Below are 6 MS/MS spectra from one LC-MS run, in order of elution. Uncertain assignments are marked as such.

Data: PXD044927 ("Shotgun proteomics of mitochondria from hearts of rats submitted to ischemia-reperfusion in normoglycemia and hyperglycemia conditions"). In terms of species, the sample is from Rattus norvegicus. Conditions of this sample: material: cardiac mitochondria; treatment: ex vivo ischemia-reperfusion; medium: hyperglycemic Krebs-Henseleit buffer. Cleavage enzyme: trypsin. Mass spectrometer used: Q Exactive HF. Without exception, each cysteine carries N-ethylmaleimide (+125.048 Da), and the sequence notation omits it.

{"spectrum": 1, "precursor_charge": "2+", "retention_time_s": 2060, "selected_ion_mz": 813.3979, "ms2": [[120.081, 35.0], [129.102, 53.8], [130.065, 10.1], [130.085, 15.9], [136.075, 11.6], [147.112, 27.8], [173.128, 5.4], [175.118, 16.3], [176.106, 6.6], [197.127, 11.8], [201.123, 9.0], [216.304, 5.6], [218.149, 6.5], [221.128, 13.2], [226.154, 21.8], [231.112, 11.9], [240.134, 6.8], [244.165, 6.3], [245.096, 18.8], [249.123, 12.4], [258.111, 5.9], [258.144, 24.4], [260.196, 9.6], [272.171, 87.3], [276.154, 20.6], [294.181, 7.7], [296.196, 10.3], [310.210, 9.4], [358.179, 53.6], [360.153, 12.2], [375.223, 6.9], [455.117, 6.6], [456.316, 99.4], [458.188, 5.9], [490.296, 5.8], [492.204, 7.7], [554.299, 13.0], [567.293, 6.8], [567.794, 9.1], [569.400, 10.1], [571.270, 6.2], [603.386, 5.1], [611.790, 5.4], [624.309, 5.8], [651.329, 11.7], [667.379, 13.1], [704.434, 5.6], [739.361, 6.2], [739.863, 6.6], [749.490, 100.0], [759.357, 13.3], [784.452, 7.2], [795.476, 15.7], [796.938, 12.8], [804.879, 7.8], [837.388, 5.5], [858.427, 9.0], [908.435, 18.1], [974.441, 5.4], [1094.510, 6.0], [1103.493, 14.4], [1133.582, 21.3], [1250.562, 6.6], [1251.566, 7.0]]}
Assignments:
120.081 → immonium F
129.102 → y1-H2O
130.085 → y1-NH3
147.112 → y1
221.128 → a2
231.112 → b2-H2O
249.123 → b2
258.144 → y2-H2O
276.154 → y2
360.153 → b3-H2O
375.223 → y3
492.204 → b4
567.293 → y10(2+)
567.794 → y10(2+) M+1
624.309 → y11(2+)
651.329 → y5
739.361 → y13(2+)
739.863 → y13(2+) M+1
837.388 → y7
908.435 → y8
974.441 → b9
1103.493 → b10
1133.582 → y10
1250.562 → b11
1251.566 → b11 M+1
Likeliest peptide: FTENPKAADEFVEK with an M+1 precursor
Confidence: 99%
Alternative assignments: n/a
Calculated mass: 1623.7781 Da
Neutral mass: 1624.781 Da (M+1 peak)

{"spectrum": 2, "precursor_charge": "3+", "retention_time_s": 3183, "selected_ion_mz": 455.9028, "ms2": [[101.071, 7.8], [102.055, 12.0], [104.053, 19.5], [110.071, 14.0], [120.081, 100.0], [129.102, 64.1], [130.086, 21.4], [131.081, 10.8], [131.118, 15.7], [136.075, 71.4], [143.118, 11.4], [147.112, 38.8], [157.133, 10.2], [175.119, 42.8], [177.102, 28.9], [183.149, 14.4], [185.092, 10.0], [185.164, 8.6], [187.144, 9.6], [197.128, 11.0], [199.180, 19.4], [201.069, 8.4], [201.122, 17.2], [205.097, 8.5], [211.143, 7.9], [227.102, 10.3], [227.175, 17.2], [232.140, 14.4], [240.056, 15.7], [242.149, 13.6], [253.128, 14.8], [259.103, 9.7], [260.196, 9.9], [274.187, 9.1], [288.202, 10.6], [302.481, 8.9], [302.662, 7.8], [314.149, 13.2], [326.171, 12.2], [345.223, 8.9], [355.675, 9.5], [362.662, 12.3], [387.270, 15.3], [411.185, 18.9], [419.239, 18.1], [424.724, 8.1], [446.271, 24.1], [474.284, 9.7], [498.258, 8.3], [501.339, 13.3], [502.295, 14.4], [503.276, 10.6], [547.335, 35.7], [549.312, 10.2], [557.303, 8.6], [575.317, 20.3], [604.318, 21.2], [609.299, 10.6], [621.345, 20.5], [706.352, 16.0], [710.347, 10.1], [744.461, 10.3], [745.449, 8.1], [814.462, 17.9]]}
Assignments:
102.055 → immonium E
104.053 → immonium M
175.119 → y1
232.140 → y2
259.103 → b3
345.223 → y3
446.271 → y4
557.303 → y5-H2O
575.317 → y5
706.352 → y6
Likeliest peptide: SGNVTTVMETIGR with an M+1 precursor
Confidence: 90%
Alternative assignments: n/a
Calculated mass: 1363.6766 Da
Neutral mass: 1364.687 Da (M+1 peak)

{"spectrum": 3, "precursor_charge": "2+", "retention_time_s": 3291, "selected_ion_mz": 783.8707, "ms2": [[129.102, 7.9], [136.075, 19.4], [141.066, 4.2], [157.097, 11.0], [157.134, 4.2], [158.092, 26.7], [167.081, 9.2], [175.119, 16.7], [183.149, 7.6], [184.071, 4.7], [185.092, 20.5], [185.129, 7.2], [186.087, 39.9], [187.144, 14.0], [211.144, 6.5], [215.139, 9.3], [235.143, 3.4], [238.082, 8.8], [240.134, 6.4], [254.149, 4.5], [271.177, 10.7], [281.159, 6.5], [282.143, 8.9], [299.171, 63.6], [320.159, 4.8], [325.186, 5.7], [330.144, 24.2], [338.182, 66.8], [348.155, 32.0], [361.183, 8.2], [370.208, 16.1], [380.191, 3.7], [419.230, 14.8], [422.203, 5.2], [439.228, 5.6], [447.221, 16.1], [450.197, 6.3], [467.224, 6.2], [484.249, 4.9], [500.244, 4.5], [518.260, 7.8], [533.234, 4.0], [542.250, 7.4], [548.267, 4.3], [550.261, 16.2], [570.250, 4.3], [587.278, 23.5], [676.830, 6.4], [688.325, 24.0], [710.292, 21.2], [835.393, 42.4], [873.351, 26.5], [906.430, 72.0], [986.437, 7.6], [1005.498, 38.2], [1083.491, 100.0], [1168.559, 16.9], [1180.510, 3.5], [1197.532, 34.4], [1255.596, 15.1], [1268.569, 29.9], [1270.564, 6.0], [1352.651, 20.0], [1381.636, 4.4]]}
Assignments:
158.092 → a2
175.119 → y1
186.087 → b2
271.177 → a3
281.159 → b3-H2O
282.143 → b3-NH3
299.171 → b3
370.208 → b4
467.224 → b5-NH3
484.249 → b5
542.250 → y8(2+)
1083.491 → y8
1180.510 → y9-NH3
1197.532 → y9
1268.569 → y10
Likeliest peptide: NALANQ(+0.98)SDCVLHR
Confidence: 70%
Alternative assignments: none of these, probability 30%
Neutral mass: 1565.727 Da

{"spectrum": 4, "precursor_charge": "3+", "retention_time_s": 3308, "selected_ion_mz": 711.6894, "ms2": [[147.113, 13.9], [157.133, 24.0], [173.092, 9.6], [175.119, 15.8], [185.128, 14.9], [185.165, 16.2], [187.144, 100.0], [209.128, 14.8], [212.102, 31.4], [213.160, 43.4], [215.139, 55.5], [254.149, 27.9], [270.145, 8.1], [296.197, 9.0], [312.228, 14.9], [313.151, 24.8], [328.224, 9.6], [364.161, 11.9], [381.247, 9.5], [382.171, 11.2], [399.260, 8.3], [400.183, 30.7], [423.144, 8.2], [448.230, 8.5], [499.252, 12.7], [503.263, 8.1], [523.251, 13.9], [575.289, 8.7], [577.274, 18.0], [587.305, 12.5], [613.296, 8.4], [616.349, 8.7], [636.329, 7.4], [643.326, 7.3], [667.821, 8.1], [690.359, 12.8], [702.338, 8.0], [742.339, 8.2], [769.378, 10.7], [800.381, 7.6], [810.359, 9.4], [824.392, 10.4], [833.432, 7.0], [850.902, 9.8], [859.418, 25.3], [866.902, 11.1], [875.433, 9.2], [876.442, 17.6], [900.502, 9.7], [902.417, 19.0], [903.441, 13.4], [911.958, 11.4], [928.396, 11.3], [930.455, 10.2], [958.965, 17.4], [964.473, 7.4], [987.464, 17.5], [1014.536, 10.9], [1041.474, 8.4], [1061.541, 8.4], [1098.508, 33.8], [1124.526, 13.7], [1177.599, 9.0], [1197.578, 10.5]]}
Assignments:
147.113 → y1
187.144 → a2
215.139 → b2
328.224 → b3
381.247 → b4-H2O
399.260 → b4
423.144 → internal-GCH
613.296 → y5
667.821 → y12(2+)
742.339 → y6
810.359 → y14(2+)
866.902 → y15(2+)
902.417 → y16(2+)
928.396 → y8
958.965 → y17(2+)
1041.474 → y9
1098.508 → y10
1197.578 → y11
Likeliest peptide: TLLALGCHVGIADEHAEEK with an M+2 precursor
Confidence: 99%
Alternative assignments: n/a
Calculated mass: 2130.0416 Da
Neutral mass: 2132.046 Da (M+2 peak)

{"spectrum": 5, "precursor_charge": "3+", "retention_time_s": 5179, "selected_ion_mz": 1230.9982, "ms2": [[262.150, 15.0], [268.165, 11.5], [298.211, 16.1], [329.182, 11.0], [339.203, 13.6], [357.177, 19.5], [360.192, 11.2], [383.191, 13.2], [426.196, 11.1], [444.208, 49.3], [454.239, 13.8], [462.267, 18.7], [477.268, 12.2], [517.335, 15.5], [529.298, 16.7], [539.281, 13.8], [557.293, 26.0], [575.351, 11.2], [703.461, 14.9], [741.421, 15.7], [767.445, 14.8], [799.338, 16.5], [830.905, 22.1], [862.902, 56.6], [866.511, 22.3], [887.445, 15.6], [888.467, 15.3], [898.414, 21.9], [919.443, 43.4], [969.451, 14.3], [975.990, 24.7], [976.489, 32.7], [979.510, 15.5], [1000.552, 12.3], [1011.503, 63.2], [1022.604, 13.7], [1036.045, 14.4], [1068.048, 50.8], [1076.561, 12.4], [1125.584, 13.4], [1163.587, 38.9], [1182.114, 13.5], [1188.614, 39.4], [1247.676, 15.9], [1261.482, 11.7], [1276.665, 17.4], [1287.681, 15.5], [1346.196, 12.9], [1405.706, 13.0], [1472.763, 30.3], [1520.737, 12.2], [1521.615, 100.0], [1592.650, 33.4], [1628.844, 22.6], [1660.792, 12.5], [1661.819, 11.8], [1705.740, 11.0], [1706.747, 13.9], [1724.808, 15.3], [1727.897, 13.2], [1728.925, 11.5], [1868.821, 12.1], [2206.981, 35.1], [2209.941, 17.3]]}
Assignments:
298.211 → b3
517.335 → y5
557.293 → y10-H2O(2+)
1000.552 → y9
1188.614 → y11
1247.676 → y24(2+)
1287.681 → y12
1472.763 → y14
1520.737 → b15
1628.844 → y16
1727.897 → y17
Likeliest peptide: LIAPVADDETAVPNNKITVVGVGQVGMACAISILGK with an M+2 precursor
Confidence: 90%
Alternative assignments: n/a
Calculated mass: 3687.9580 Da
Neutral mass: 3689.973 Da (M+2 peak)

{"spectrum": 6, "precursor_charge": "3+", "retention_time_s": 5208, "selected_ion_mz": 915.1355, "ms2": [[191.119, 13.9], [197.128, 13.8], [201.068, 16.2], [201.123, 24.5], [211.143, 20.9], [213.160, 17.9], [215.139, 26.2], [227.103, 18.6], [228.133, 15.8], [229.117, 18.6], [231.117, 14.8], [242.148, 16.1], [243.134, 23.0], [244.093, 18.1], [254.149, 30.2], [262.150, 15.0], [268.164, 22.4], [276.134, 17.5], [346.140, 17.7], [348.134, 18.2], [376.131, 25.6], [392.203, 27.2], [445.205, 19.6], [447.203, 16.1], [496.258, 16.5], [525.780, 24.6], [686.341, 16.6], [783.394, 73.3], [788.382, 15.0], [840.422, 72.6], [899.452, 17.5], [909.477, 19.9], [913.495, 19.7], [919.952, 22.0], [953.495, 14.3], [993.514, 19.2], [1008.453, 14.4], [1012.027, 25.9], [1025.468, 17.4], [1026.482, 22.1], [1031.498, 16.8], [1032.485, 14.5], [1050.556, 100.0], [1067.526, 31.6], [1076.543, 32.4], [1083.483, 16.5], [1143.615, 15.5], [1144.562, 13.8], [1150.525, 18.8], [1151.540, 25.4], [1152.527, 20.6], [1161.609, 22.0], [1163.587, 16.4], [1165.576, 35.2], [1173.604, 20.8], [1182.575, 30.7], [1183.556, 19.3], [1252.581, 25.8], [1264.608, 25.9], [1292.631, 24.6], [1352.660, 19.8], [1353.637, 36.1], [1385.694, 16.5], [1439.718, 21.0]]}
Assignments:
268.164 → internal-IGP
392.203 → y7(2+)
525.780 → y10(2+)
686.341 → y6
783.394 → y7
840.422 → y8
953.495 → y9
1025.468 → b9
1050.556 → y10
1165.576 → y11
1292.631 → b12
Likeliest peptide: FGCGPPVEIGPILAVDPLGPPTSPER with an M+3 precursor
Confidence: 90%
Alternative assignments: n/a
Calculated mass: 2739.3942 Da
Neutral mass: 2742.385 Da (M+3 peak)